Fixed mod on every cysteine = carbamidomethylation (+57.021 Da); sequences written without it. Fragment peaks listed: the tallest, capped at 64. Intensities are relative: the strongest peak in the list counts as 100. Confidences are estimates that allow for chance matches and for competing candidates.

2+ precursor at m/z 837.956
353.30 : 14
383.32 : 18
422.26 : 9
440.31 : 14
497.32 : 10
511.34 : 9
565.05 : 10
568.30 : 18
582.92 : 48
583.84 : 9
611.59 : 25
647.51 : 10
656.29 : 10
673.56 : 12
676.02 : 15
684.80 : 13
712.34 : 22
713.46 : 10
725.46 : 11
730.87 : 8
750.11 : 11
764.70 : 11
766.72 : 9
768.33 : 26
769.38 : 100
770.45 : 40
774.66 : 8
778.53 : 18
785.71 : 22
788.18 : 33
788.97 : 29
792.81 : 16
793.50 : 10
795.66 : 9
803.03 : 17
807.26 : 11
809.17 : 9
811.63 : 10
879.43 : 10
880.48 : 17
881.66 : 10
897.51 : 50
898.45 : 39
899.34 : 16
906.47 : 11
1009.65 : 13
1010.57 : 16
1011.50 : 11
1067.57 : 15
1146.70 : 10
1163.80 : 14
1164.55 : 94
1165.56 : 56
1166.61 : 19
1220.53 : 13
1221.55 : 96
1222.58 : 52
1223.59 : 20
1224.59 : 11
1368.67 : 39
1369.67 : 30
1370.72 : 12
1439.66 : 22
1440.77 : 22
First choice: VK[Label:13C(6)15N(2)]AFGPGLQGGSAGSPAR[Label:13C(6)15N(4)]
Estimated confidence: 0.99
Also possible: none in contention
Mods: a heavy SILAC label on K2 and a heavy SILAC label on R18; Formula: C60[13C]12H117N17[15N]6O22; Bond coverage: 14 of 17; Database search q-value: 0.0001; Protein: Filamin-A (FLNA, P21333); Residues: 1070-1087; Organism: Homo sapiens
Peak identities: y3 at 353.30; y4 at 440.31; y5 at 497.32; y6 at 568.30; y8 at 712.34; y9 at 769.38; y10 at 897.51; y11 at 1010.57; y12 at 1067.57; y13 at 1164.55; y13++ at 582.92; y14 at 1221.55; y14++ at 611.59; y15 at 1368.67; y15++ at 684.80; y16 at 1439.66; y17++ at 788.18; b5 at 511.34; b8 at 778.53; b9 at 906.47; y4-H2O at 422.26; y10-H2O at 879.43; y8 iso1 at 713.46; y9 iso1 at 770.45; y11 iso1 at 1011.50; y13 iso1 at 1165.56; y14 iso1 at 1222.58; y15 iso1 at 1369.67; y16 iso1 at 1440.77

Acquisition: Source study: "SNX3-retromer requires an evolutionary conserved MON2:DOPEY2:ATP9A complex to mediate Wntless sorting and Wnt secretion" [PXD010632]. Sample source (organism): Homo sapiens. Proteins were subjected to digestion with trypsin. The fragmentation method was CID, and the measurements were made on LTQ Orbitrap Velos. Fragment tolerance: 0.5 m/z.